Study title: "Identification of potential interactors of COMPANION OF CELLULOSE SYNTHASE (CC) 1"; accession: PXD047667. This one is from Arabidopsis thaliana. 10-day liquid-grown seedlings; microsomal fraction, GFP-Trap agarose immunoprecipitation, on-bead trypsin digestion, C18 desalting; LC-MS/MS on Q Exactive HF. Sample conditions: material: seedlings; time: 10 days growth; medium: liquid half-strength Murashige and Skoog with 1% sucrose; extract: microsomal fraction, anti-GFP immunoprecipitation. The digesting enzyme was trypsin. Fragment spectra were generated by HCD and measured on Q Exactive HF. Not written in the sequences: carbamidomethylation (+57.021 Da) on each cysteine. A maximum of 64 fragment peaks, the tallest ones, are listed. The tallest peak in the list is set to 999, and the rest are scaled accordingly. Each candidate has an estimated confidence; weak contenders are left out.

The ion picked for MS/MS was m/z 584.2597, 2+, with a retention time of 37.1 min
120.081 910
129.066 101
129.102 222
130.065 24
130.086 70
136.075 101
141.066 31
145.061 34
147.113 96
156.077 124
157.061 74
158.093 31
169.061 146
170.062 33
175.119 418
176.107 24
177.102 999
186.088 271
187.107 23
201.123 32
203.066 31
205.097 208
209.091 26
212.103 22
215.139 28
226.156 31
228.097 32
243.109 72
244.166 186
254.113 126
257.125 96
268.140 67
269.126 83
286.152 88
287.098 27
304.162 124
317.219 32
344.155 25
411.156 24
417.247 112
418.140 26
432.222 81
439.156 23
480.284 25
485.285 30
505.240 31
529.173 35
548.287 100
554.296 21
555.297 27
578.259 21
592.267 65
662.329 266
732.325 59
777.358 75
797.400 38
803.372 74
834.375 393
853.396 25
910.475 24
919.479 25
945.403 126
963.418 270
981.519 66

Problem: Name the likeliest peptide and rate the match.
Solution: {"GFEGDNMIER": "near certain, 99%"}

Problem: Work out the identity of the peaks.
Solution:
| m/z | ion |
|---|---|
| 120.081 | imm. F |
| 158.093 | y1-NH3 |
| 175.119 | y1 |
| 177.102 | a2 |
| 205.097 | b2 |
| 286.152 | y2-H2O |
| 287.098 | int GDN |
| 304.162 | y2 |
| 417.247 | y3 |
| 418.140 | int GDNM |
| 548.287 | y4 |
| 662.329 | y5 |
| 777.358 | y6 |
| 834.375 | y7 |
| 945.403 | y8-H2O |
| 963.418 | y8 |

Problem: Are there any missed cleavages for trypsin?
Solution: Zero missed sites.

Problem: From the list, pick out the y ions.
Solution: y1, y2, y3, y4, y5, y6, y7 and y8.

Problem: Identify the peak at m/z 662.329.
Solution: The peak at m/z 662.329 is assigned to y5, which represents the last 5 residues (NMIER), charge 1+.

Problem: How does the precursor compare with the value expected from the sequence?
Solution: From the calculated m/z, 584.2586, an error of +1.9 ppm follows.